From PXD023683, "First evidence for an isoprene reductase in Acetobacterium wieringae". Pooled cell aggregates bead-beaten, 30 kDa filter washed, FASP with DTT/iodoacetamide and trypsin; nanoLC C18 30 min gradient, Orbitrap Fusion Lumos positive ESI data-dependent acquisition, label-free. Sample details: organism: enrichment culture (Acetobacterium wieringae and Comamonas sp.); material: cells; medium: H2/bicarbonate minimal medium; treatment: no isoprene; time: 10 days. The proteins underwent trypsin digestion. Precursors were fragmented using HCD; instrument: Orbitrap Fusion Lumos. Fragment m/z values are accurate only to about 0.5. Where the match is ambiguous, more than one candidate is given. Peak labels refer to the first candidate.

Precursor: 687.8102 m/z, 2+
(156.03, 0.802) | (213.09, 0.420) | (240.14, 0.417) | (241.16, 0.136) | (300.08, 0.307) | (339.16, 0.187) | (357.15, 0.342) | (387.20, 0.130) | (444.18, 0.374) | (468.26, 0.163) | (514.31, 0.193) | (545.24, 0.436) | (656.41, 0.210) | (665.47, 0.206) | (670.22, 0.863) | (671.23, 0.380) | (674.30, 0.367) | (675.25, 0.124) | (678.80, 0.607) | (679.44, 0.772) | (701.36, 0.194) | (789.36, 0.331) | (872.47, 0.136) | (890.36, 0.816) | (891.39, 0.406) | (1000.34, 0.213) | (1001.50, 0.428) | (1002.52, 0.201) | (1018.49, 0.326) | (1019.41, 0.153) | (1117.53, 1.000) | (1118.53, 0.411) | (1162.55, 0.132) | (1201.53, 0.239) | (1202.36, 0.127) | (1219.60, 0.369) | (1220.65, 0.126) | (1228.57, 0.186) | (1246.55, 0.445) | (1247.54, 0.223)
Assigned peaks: 156.03: y1 | 213.09: y2 | 300.08: y3 | 387.20: y4 | 444.18: y5 | 545.24: y6 | 674.30: y7 | 789.36: y8 | 890.36: y9 | 1018.49: y10 | 1117.53: y11 | 1246.55: y12 | 357.15: b3 | 701.36: b6 | 1162.55: b11 | 1219.60: b12 | 1000.34: y10-H2O | 1228.57: y12-H2O | 240.14: b2-H2O | 339.16: b3-H2O | 468.26: b4-NH3 | 1201.53: b12-H2O | 678.80: parent-H2O^2 | 675.25: y7 M+1 | 891.39: y9 M+1 | 1019.41: y10 M+1 | 1118.53: y11 M+1 | 1202.36: b12-H2O M+1 | 1220.65: b12 M+1 | 1247.54: y12 M+1
Interpretation: KEVQTDETGSSGH (firm)
Chemical formula: C54H87N17O25
Calculated mass: 1373.6059 Da
Precursor error: -0.0 ppm
Explained intensity: 75%
Cleavages seen: 12 of 12
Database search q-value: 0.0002